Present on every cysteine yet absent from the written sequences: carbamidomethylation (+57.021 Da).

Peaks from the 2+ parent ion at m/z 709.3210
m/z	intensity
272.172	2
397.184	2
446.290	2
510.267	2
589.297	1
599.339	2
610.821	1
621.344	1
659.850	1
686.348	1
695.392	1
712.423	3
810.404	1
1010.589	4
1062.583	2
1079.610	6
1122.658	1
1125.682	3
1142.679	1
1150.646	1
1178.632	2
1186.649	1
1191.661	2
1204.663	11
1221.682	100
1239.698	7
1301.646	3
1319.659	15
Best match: AAS[+79.9663]NAILAS[+79.9663]QRR
Assignment confidence: high, 90%
Mods: phosphorylation on S3 and phosphorylation on S9
Theoretical neutral mass: 1416.6276 Da
Share of listed intensity explained: 8%
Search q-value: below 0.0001
Source protein: E3 ubiquitin-protein ligase DTX1 (DTX1, Q86Y01)
Neutral mass: 1416.627 Da
What each peak is:
397.184 → b5-H3PO4
510.267 → b6-H3PO4
589.297 → y10-H3PO4++
599.339 → y5-H3PO4
712.423 → y6-H3PO4
810.404 → y6
1010.589 → y9-H3PO4

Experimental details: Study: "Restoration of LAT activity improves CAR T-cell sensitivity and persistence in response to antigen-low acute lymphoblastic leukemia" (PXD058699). Sample: Homo sapiens. Digestion enzyme: trypsin. Note that the instrument was Q Exactive HF-X. Charge deconvolution was applied to those fragments whose charge was readable.